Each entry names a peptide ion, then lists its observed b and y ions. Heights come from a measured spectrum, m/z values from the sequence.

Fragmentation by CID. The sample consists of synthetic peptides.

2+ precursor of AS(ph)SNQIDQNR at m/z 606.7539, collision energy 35
[175.119, 20] = y1
[239.043, 20] = b2
[289.162, 150] = y2
[387.199, 20] = y6(2+)
[417.220, 380] = y3
[440.118, 30] = b4
[487.736, 90] = y8(2+)
[532.247, 999] = y4
[568.176, 110] = b5
[571.235, 20] = y9(2+)
[645.331, 400] = y5
[681.260, 190] = b6
[773.390, 130] = y6
[796.287, 140] = b7
[887.433, 90] = y7
[924.346, 50] = b8
[974.465, 80] = y8
[1038.389, 30] = b9

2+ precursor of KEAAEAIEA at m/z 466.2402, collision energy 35
[200.613, 270] = b4(2+)
[219.098, 160] = y2
[258.145, 20] = b2
[329.182, 20] = b3
[332.182, 40] = y3
[357.195, 170] = b7(2+)
[400.219, 50] = b4
[403.219, 110] = y4
[421.716, 999] = b8(2+)
[529.262, 140] = b5
[532.261, 30] = y5
[600.299, 110] = b6
[674.336, 10] = y7
[713.383, 609] = b7
[842.425, 210] = b8

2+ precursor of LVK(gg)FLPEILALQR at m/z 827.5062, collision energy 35
[303.178, 30] = y2
[416.262, 30] = y3
[455.298, 180] = b3
[487.299, 80] = y4
[600.383, 80] = y5
[602.366, 130] = b4
[713.467, 50] = y6
[715.450, 500] = b5
[721.430, 599] = y11(2+)
[770.964, 110] = y12(2+)
[812.503, 10] = b6
[842.509, 20] = y7
[939.562, 999] = y8
[941.545, 30] = b7
[1052.646, 320] = y9
[1054.630, 50] = b8
[1167.714, 70] = b9
[1199.715, 380] = y10
[1238.751, 30] = b10
[1351.835, 30] = b11
[1479.893, 20] = b12

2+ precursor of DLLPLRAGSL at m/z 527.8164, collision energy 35
[219.134, 30] = y2
[229.118, 190] = b2
[342.202, 220] = b3
[347.193, 10] = y4
[357.219, 120] = y7(2+)
[413.761, 250] = y8(2+)
[418.753, 20] = b8(2+)
[439.255, 30] = b4
[462.269, 210] = b9(2+)
[470.303, 60] = y9(2+)
[503.294, 30] = y5
[552.339, 10] = b5
[616.378, 20] = y6
[708.440, 30] = b6
[713.430, 999] = y7
[826.515, 100] = y8
[836.499, 40] = b8
[923.531, 40] = b9